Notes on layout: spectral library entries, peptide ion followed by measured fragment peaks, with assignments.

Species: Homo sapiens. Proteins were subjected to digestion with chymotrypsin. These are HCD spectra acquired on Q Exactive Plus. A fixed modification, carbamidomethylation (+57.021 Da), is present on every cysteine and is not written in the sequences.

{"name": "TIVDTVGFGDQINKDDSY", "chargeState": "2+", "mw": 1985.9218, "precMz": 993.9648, "data": [[101.071, 61, "immonium Q"], [102.055, 45], [110.071, 55], [120.080, 294, "immonium F"], [126.180, 44], [129.102, 421], [130.050, 52], [134.073, 44], [134.992, 52], [136.076, 149, "immonium Y"], [155.082, 75], [159.076, 66], [159.091, 76], [166.086, 139], [173.129, 101], [177.102, 103], [178.053, 168], [182.081, 161, "y1"], [185.091, 51], [187.144, 999, "a2"], [188.071, 111], [201.123, 236], [205.097, 256], [210.025, 409], [215.103, 46], [215.139, 810, "b2"], [217.081, 125], [226.119, 114], [227.101, 55], [229.154, 281], [240.133, 49], [243.147, 53], [244.129, 48], [259.143, 65], [263.141, 59], [267.134, 253], [269.113, 95, "y2"], [296.196, 78, "b3-H2O"], [298.139, 217, "internal VDT-H2O"], [304.165, 171, "internal VGF"], [314.207, 96, "b3"], [316.149, 164, "internal VDT"], [347.227, 58], [358.169, 64, "internal NKD"], [370.168, 53], [373.113, 48], [373.168, 74, "internal DTVG"], [397.204, 75], [399.189, 70], [405.213, 222, "internal TVGF"], [411.226, 57, "b4-H2O"], [429.233, 122, "b4"], [435.352, 53], [462.235, 242], [494.258, 160], [512.270, 213, "b5-H2O"], [530.277, 79, "b5"], [552.281, 69], [570.291, 82], [591.321, 50], [593.327, 105], [610.254, 57], [611.339, 125, "b6-H2O"], [627.255, 177, "y5"], [629.345, 62, "b6"], [645.321, 68], [668.361, 61, "b7-H2O"], [682.322, 58], [688.271, 77], [741.300, 317, "y6"], [771.375, 51], [772.374, 66], [773.388, 106], [774.882, 48], [800.382, 69], [807.398, 334], [839.421, 65], [854.395, 56, "y7"], [864.397, 93], [872.403, 126], [895.394, 62], [944.939, 66], [965.411, 79, "y8-NH3"], [984.945, 79, "precursor-H2O^2+"], [1028.507, 84], [1090.476, 121], [1131.036, 62], [1154.489, 293, "y10"], [1197.616, 79], [1206.134, 747], [1207.599, 73], [1230.543, 81], [1290.563, 67], [1341.524, 65], [1358.582, 563, "y12"], [1433.615, 110], [1457.632, 158, "y13"], [1558.684, 66, "y14"], [1673.713, 75, "y15"], [1772.756, 56, "y16"]]}
Estimated confidence: secure

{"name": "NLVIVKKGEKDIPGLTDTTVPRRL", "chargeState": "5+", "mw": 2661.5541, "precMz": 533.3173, "data": [[102.055, 34, "immonium E"], [120.081, 409], [129.066, 58], [129.102, 370], [130.050, 37], [132.102, 91, "y1"], [136.076, 57], [141.102, 42], [155.081, 47, "internal PG"], [155.118, 94], [166.086, 505], [182.081, 84], [183.113, 125, "internal TV-H2O"], [185.165, 271, "internal LV-CO"], [200.139, 684, "a2"], [201.123, 67, "internal TV"], [210.025, 55], [213.160, 181, "internal LV"], [219.148, 36], [228.134, 230, "b2"], [228.171, 38, "internal VK"], [240.098, 101], [240.134, 139], [245.186, 36], [268.167, 35, "internal IPG"], [327.203, 91, "b3"], [347.533, 34], [365.223, 47], [397.214, 55], [421.763, 503, "y7^2+"], [436.585, 69], [441.246, 47], [442.588, 396, "y12^3+"], [469.608, 146], [473.259, 82], [478.938, 53], [479.277, 298, "y8^2+"], [484.947, 40], [499.305, 49], [506.308, 61], [524.325, 52, "y4-NH3"], [527.964, 128], [529.801, 706, "y9^2+"], [541.851, 88], [555.848, 146], [584.847, 81], [585.099, 63], [586.343, 168, "y10^2+"], [604.363, 48, "b11-NH3^2+"], [605.847, 53, "y11-H2O^2+"], [606.838, 103], [607.849, 223], [609.615, 149], [609.865, 258], [610.115, 168], [612.377, 51], [614.853, 374, "y11^2+"], [617.380, 45], [623.348, 40, "y17^3+"], [637.879, 31], [638.380, 55], [640.388, 58], [640.633, 83], [644.870, 36], [652.359, 104], [654.378, 115, "y12-H2O^2+"], [661.365, 245], [663.380, 999, "y12^2+"], [666.047, 82, "y18^3+"], [668.331, 44], [668.822, 31], [669.408, 40, "b12^2+"], [671.898, 98], [676.828, 46], [677.345, 33], [689.918, 36], [702.899, 38], [703.909, 249], [708.746, 67, "y19^3+"], [708.897, 99], [717.906, 846], [719.926, 69, "y13^2+"], [732.440, 66], [737.934, 33, "b14-NH3^2+"], [741.765, 145, "y20^3+"], [745.088, 38], [746.945, 34], [768.430, 39, "y14-H2O^2+"], [777.432, 53, "y14^2+"], [779.460, 64, "y21^3+"], [782.788, 99], [789.464, 121], [799.465, 44], [816.149, 65], [898.528, 61], [918.504, 98], [934.510, 47, "y17^2+"], [1011.610, 35], [1049.609, 67], [1110.682, 54]]}
Estimated confidence: secure

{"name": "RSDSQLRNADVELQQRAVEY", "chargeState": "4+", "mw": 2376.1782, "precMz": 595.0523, "data": [[101.071, 57, "immonium Q"], [102.055, 135, "immonium E"], [110.071, 19], [119.049, 64], [120.081, 58], [123.044, 48], [129.102, 82], [132.101, 18], [136.075, 652, "immonium Y"], [147.044, 41], [159.076, 25], [165.054, 412], [166.086, 30], [171.112, 18, "internal AV"], [182.081, 715, "y1"], [197.128, 31], [201.123, 55, "internal VE-CO"], [215.138, 18], [229.118, 49, "internal VE"], [242.150, 37, "internal QL"], [247.107, 170], [254.149, 19], [263.139, 38], [275.102, 21], [280.096, 24], [290.113, 21], [293.113, 434, "y2-H2O"], [311.123, 49, "y2"], [359.167, 94, "b3"], [364.150, 20], [365.154, 24], [412.217, 21], [422.225, 30, "b7^2+"], [438.223, 21, "y7-H2O^2+"], [464.220, 19], [479.250, 19, "b8^2+"], [514.766, 29, "b9^2+"], [523.773, 17], [529.273, 26], [537.293, 34], [563.768, 40, "b10-NH3^2+"], [566.305, 19], [572.278, 704, "b10^2+"], [577.302, 30], [583.335, 17], [584.312, 52], [589.013, 33], [589.343, 57], [621.812, 267, "b11^2+"], [623.659, 30], [627.319, 27], [632.992, 246, "b16^3+"], [637.330, 71, "y5"], [641.999, 18], [647.339, 108], [650.668, 19], [650.997, 44], [656.343, 32], [656.672, 352, "b17^3+"], [672.336, 111], [674.359, 19], [674.693, 45], [677.331, 24, "b12-H2O^2+"], [680.362, 497], [683.689, 19], [684.019, 43], [686.333, 856, "b12^2+"], [689.364, 25], [689.694, 496, "b18^3+"], [695.344, 23], [712.374, 61], [717.707, 41], [718.039, 72], [723.376, 364], [726.704, 27], [727.034, 110], [728.877, 21], [729.377, 33], [732.707, 999, "b19^3+"], [732.939, 18], [742.874, 115, "b13^2+"], [747.377, 35, "y6-H2O"], [748.370, 26], [765.387, 153, "y6"], [771.945, 21], [785.389, 18], [797.458, 18], [803.362, 33], [806.904, 46, "b14^2+"], [825.457, 41], [826.440, 20], [873.460, 17], [875.433, 24, "y7-H2O"], [876.422, 54, "y7-NH3"], [893.446, 134, "y7"], [919.468, 29], [924.527, 17], [940.963, 19], [1006.528, 49, "y8"], [1053.569, 37]]}
Estimated confidence: secure

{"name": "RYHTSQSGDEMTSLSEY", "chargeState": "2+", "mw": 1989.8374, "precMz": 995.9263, "data": [[129.102, 67], [132.077, 65], [136.076, 87, "immonium Y"], [157.133, 52], [171.076, 51, "internal TS-H2O"], [173.128, 60, "internal SL-CO"], [182.081, 157, "y1"], [185.128, 108], [189.087, 136, "internal TS"], [201.123, 94, "internal SL"], [217.082, 449, "internal SE"], [226.081, 53], [226.155, 146], [243.109, 142], [288.155, 54, "internal SLS"], [292.129, 99], [293.112, 320, "y2-H2O"], [299.171, 165], [311.123, 75, "y2"], [312.155, 61], [316.197, 92], [317.180, 78], [320.171, 143, "b2"], [358.134, 95], [371.194, 49], [380.145, 78, "y3-H2O"], [389.214, 73], [398.156, 154, "y3"], [399.191, 68], [427.231, 67], [457.230, 201, "b3"], [480.249, 62], [500.235, 48], [511.240, 60, "y4"], [514.252, 61], [516.728, 154, "b9^2+"], [517.284, 96], [542.256, 109], [558.277, 130, "b4"], [567.248, 59], [572.243, 60, "b10-H2O^2+"], [581.249, 689, "b10^2+"], [608.343, 48], [624.251, 108], [632.771, 90], [645.311, 96, "b5"], [646.770, 440, "b11^2+"], [675.288, 70], [679.283, 82], [688.284, 468, "b12-H2O^2+"], [691.340, 74], [697.292, 403, "b12^2+"], [699.322, 57, "y6"], [705.393, 954], [709.792, 108], [713.792, 81], [722.798, 782], [731.804, 999, "b13-H2O^2+"], [740.808, 411, "b13^2+"], [744.314, 47], [773.367, 241, "b6"], [779.341, 99], [783.353, 87], [788.346, 455, "b14-H2O^2+"], [797.351, 204, "b14^2+"], [798.332, 59], [815.353, 91], [820.421, 120], [822.857, 69], [823.357, 83], [831.862, 459, "b15-H2O^2+"], [840.867, 300, "b15^2+"], [860.399, 97, "b7"], [887.377, 74], [896.384, 252, "b16-H2O^2+"], [905.388, 131, "b16^2+"], [914.417, 67], [917.417, 66, "b8"], [931.450, 79], [948.478, 64], [978.387, 105], [986.919, 121, "precursor-H2O^2+"], [1032.448, 263, "b9"], [1059.518, 138], [1076.538, 78], [1161.490, 260, "b10"], [1175.604, 92], [1264.525, 56], [1292.531, 263, "b11"], [1349.559, 51], [1361.670, 61], [1375.568, 112, "b12-H2O"], [1376.590, 54], [1393.577, 164, "b12"], [1448.701, 87], [1462.603, 112, "b13-H2O"], [1480.614, 116, "b13"], [1563.723, 90], [1565.704, 91, "a14"], [1593.696, 161, "b14"]]}
Estimated confidence: secure

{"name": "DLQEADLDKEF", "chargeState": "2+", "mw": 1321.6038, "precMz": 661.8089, "data": [[101.071, 293, "immonium Q"], [102.055, 187, "immonium E"], [104.053, 75], [108.119, 64], [110.071, 808], [113.009, 58], [120.081, 663, "immonium F"], [129.102, 999], [132.102, 179], [133.043, 81], [136.076, 285], [149.609, 62], [159.077, 66], [159.091, 58], [165.055, 83], [166.086, 482, "y1"], [167.019, 70], [171.112, 64], [179.269, 59], [182.081, 213], [183.113, 94], [187.071, 63], [188.069, 70], [199.108, 103], [200.139, 225], [201.087, 70], [201.123, 834, "a2"], [205.097, 78], [210.025, 214], [211.120, 73], [215.140, 123], [226.118, 144], [227.102, 79], [227.176, 63], [228.134, 106], [229.118, 332, "b2"], [230.115, 68], [231.114, 72], [235.120, 76], [239.114, 422], [240.134, 76], [241.081, 95], [242.150, 123], [242.187, 60], [243.134, 84], [244.129, 152], [251.150, 86], [258.109, 158], [277.118, 276, "y2-H2O"], [301.129, 123], [319.139, 870], [329.146, 92, "internal QEA"], [357.177, 238, "b3"], [420.187, 718], [423.225, 93, "y3"], [427.143, 74], [435.235, 118], [453.245, 287], [463.229, 96], [481.240, 439], [486.211, 84, "b4"], [499.253, 151], [534.225, 106], [538.254, 170, "y4"], [538.745, 189, "y9-H2O^2+"], [549.236, 102], [601.277, 116], [612.381, 96], [633.333, 74, "y5-H2O"], [644.305, 221], [652.336, 82], [672.322, 71], [763.065, 85], [766.344, 68], [791.741, 76], [801.344, 77], [818.357, 82], [837.395, 197, "y7"], [966.440, 129, "y8"], [1077.472, 113, "y9-NH3"], [1094.458, 74], [1122.255, 70], [1157.526, 79, "b10"], [1299.617, 68]]}
Estimated confidence: secure